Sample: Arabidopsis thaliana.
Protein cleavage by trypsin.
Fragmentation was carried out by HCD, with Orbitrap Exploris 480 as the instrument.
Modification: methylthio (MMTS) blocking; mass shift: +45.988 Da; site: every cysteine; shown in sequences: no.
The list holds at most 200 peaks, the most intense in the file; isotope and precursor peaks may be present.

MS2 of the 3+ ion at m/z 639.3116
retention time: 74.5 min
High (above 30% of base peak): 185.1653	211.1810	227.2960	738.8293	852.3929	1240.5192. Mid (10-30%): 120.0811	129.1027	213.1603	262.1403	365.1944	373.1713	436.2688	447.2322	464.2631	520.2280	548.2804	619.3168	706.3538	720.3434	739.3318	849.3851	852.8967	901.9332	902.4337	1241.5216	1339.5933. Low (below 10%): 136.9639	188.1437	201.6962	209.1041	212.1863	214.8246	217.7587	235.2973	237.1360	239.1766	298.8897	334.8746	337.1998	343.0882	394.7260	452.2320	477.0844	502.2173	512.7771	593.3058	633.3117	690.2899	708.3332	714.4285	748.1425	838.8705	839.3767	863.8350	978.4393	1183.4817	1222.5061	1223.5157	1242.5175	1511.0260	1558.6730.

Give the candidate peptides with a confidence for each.
  IVGVAHVEDFESIEEDK	0.99

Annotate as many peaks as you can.
* 185.1653 = a2
* 1240.5192 = y10
* 738.8293 = y12^2
* 852.3929 = y15^2
* 852.8967 = y15^2 13C
* 1241.5216 = y10 13C
* 1339.5933 = y11
* 901.9332 = y16^2
* 720.3434 = y6
* 365.1944 = internal GVAH
* 520.2280 = y4
* 213.1603 = b2
* 902.4337 = y16^2 13C
* 739.3318 = y12^2 13C
* 262.1403 = y2
* 129.1027 = y1-H2O
* 120.0811 = F immonium
* 849.3851 = y7
* 373.1713 = y3-H2O
* 209.1041 = internal AH
* 237.1360 = internal HV
* 978.4393 = y8-H2O
* 1223.5157 = y10-H2O 13C
* 1242.5175 = y10 13C2
* 1222.5061 = y10-H2O
* 502.2173 = y4-H2O
* 633.3117 = y5

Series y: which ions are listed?
y2, y4, y5, y6, y7, y10, y11, y12, y15 and y16.

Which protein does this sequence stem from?
Methylthioribose kinase (MTK, Q9C6D2), residues 367 to 383.

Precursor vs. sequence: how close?
Theoretical m/z 639.3143; mass error -4.2 ppm.